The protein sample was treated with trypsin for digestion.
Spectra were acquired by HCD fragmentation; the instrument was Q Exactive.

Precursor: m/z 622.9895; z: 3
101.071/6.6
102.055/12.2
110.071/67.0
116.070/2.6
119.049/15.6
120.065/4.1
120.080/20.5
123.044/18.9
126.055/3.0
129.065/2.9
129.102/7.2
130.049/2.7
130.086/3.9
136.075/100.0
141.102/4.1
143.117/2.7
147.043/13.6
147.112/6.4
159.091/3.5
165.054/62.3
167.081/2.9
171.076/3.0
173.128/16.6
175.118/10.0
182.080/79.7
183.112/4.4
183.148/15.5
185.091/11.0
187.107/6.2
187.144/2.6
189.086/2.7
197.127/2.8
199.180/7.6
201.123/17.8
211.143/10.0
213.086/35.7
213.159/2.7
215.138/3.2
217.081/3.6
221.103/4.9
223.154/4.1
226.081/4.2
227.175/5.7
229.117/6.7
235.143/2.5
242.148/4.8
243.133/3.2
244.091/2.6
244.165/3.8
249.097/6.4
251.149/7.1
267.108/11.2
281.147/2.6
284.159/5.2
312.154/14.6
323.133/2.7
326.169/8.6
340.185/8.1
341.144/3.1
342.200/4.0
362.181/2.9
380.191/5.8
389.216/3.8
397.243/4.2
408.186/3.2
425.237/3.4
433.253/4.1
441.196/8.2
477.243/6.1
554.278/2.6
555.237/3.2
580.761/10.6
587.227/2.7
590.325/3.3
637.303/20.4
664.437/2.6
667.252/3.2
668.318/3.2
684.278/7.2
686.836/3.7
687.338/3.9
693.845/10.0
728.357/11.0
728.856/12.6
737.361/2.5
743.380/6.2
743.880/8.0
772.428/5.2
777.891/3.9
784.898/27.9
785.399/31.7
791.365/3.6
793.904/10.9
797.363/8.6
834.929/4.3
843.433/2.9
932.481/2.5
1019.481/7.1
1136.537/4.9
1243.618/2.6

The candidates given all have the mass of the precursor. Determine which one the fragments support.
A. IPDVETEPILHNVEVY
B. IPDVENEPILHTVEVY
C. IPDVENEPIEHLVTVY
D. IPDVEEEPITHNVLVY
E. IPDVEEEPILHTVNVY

Answer: C
Ion types: b and y; matched: 8 for A, 10 for B, 14 for C, 9 for D and 9 for E.

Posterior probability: 99%
Explained peaks: 102.06 = Imm-E, 110.07 = Imm-H, 136.08 = Imm-Y, 173.13 = internal-VT-CO, 182.08 = y1, 183.11 = internal-VT-H2O, 183.15 = a2, 185.09 = internal-PD-CO, 201.12 = internal-VT, 211.14 = b2, 213.09 = internal-PD, 213.16 = internal-LV, 215.14 = internal-IE-CO, 223.15 = internal-HL-CO, 226.08 = internal-EN-H2O, 229.12 = internal-VE, 243.13 = internal-IE, 244.09 = internal-EN, 249.10 = internal-EH-H2O, 251.15 = internal-HL, 267.11 = internal-EH, 281.15 = y2, 312.15 = internal-PDV, 323.13 = internal-NEP-H2O, 326.17 = b3, 340.19 = internal-EPI, 341.14 = internal-NEP, 362.18 = internal-IEH-H2O, 380.19 = internal-IEH, 397.24 = a4, 425.24 = b4, 441.20 = internal-PDVE, 477.24 = internal-PIEH, 554.28 = b5, 555.24 = internal-PDVEN, 590.33 = internal-PIEHL, 637.30 = b11++, 668.32 = b6, 684.28 = internal-PDVENE, 693.85 = b12++, 743.38 = b13++, 743.88 = b13++ isotope, 784.90 = b14-H2O++, 785.40 = b14-H2O++ isotope, 793.90 = b14++, 797.36 = b7, 834.93 = b15-NH3++, 843.43 = b15++, 1136.54 = b10